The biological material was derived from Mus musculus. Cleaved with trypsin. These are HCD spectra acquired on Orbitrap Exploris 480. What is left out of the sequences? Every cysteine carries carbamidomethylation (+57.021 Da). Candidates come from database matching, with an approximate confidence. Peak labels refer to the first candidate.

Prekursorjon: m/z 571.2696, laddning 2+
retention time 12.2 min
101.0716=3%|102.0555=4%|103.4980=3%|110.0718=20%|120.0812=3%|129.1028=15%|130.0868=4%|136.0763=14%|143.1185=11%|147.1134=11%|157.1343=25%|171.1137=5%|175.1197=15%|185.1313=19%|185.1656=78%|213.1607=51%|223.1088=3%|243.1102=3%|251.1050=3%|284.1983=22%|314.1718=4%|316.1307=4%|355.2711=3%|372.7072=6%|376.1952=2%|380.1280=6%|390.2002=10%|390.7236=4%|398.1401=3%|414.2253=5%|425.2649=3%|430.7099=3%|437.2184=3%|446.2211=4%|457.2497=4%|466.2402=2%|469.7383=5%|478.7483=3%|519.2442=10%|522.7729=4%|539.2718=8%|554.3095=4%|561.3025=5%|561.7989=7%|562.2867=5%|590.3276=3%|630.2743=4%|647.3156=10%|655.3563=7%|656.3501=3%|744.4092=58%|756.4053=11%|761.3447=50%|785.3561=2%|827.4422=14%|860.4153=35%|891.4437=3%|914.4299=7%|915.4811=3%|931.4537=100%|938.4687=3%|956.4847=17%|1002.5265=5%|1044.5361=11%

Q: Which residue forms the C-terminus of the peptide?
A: The residue is arginine (R).

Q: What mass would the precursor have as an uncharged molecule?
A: 1140.525 Da, where the mass equals 2 times (m/z − 1.00728).

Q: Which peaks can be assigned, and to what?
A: 175.1197 y1 +R, 376.1952 y3 +NS, 590.3276 y5 +TL, 744.4092 y7 +PG, 372.7072 y7(2+), 891.4437 y8 +M(ox), 446.2211 y8(2+), 251.1050 b2 +YS, 398.1401 b3 +M(ox), 827.4422 y8-CH4SO, 414.2253 y8-CH4SO(2+), 437.2184 y8-H2O(2+), 380.1280 b3-H2O, 223.1088 a2, 539.2718 precursor-CH4SO(2+), 136.0763 Imm-Y

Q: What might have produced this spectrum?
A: YSM(ox)PGTLNSR [firm]

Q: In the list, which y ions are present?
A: y1, y3, y5, y7 and y8.

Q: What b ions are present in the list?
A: b2 and b3.